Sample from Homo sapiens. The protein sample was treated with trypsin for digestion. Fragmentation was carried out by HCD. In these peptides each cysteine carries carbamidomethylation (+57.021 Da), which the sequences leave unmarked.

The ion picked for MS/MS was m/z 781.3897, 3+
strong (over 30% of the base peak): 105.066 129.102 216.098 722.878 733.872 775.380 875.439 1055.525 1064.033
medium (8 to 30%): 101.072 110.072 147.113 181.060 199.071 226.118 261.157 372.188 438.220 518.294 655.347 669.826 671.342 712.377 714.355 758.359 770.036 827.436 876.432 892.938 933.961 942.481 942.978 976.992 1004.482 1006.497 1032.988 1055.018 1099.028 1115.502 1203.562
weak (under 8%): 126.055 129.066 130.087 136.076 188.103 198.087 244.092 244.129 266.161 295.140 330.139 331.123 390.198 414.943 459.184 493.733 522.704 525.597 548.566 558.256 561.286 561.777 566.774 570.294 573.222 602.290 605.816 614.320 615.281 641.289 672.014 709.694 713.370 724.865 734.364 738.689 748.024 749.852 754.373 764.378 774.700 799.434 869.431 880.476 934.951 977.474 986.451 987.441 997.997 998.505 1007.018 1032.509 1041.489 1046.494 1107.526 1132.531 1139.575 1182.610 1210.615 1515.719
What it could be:
#1 SQNQ[Deamidated]VRIPSQAQEYGHKENK | 60%
#2 SQN[Deamidated]QVRIPSQAQEYGHKENK | 35%
These differ only in where the modification sits.
Organism: Homo sapiens
Peak annotations, assuming the first: 147.11 -> y1; 261.16 -> y2; 390.20 -> y3; 518.29 -> y4; 655.35 -> y5; 712.38 -> y6; 875.44 -> y7; 438.22 -> y7++; 1004.48 -> y8; 1132.53 -> y9; 566.77 -> y9++; 1203.56 -> y10; 602.29 -> y10++; 1515.72 -> y13; 758.36 -> y13++; 892.94 -> y15++; 942.48 -> y16++; 1007.02 -> y17++; 1064.03 -> y18++; 709.69 -> y18+++; 216.10 -> b2; 330.14 -> b3; 459.18 -> b4; 558.26 -> b5; 714.36 -> b6; 827.44 -> b7; 1139.58 -> b10; 570.29 -> b10++; 1210.62 -> b11; 605.82 -> b11++; 734.36 -> b13++; 976.99 -> b17++; 1041.49 -> b18++; 129.10 -> y1-H2O; 130.09 -> y1-NH3; 244.13 -> y2-NH3; 372.19 -> y3-H2O; 986.45 -> y8-H2O; 987.44 -> y8-NH3; 493.73 -> y8-H2O++; 1115.50 -> y9-NH3; 749.85 -> y13-NH3++; 933.96 -> y16-NH3++; 998.00 -> y17-H2O++; 998.51 -> y17-NH3++; 1055.02 -> y18-H2O++; 1055.53 -> y18-NH3++; 198.09 -> b2-H2O; 199.07 -> b2-NH3; 561.29 -> b10-H2O++; 561.78 -> b10-NH3++; 1032.51 -> b18-H2O++; 1032.99 -> b18-NH3++; 188.10 -> a2; 775.38 -> p-H2O+++; 244.09 -> int. NQ[Deamidated]; 266.16 -> int. HK; 641.29 -> int. PSQAQE; 101.07 -> Q immonium; 110.07 -> H immonium; 136.08 -> Y immonium; 942.98 -> y16++ isotope